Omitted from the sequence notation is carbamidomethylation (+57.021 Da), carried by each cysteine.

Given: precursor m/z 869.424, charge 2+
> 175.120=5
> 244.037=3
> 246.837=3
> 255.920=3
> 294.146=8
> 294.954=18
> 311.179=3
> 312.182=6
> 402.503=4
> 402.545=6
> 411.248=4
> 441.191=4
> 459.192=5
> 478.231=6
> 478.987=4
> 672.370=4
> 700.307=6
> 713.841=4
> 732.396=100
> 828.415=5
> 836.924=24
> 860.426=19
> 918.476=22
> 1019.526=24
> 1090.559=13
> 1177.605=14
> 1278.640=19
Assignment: QTVMTSATWPHSVHR
Conf.: highly likely
Could also be: none
PTMs: none
Molecular formula: C75H116N24O22S
Theoretical neutral mass: 1736.8417 Da
Explained intensity: 70%
Taxon: Homo sapiens
Neutral mass: 1736.833 Da
Ions assigned:
y1: 175.120
b3-H2O: 311.179
y2: 312.182
y3: 411.248
b13++: 713.841
y6: 732.396
prec-H2O++: 860.426
y7: 918.476
y8: 1019.526
y9: 1090.559
y10: 1177.605
y11: 1278.640

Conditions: Sample: Homo sapiens. Enzyme: trypsin. Fragmentation type: HCD.